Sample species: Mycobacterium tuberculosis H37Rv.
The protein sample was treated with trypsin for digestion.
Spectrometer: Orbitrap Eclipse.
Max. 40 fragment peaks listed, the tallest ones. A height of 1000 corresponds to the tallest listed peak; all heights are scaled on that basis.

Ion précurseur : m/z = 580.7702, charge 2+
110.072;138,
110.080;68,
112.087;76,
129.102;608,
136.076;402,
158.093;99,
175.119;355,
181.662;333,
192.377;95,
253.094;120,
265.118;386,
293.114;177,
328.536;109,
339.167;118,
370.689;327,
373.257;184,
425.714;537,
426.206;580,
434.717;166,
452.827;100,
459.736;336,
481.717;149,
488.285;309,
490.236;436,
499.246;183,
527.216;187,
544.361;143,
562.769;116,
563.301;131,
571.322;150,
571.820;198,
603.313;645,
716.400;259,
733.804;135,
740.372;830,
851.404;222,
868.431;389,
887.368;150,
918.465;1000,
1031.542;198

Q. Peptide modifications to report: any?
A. The answer is no.

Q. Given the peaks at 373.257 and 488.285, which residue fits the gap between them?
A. Observed 115.028, residue mass 115.027, matched to aspartate (D).

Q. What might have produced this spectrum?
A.
* YEQHDDVVR: firm, 99%

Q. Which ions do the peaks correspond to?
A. {"immonium H": 110.072, "immonium R-NH3": 112.087, "immonium Y": 136.076, "y1-NH3": 158.093, "y1": 175.119, "int(HD)": 253.094, "a2": 265.118, "b2": 293.114, "y6++": 370.689, "y3": 373.257, "y7-H2O++": 425.714, "y7-NH3++": 426.206, "y7++": 434.717, "y4": 488.285, "y8-H2O++": 490.236, "y8++": 499.246, "y5": 603.313, "y6": 740.372, "y7-NH3": 851.404, "y7": 868.431, "b7": 887.368}

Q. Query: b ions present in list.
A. b2 and b7.

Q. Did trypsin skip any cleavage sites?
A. No.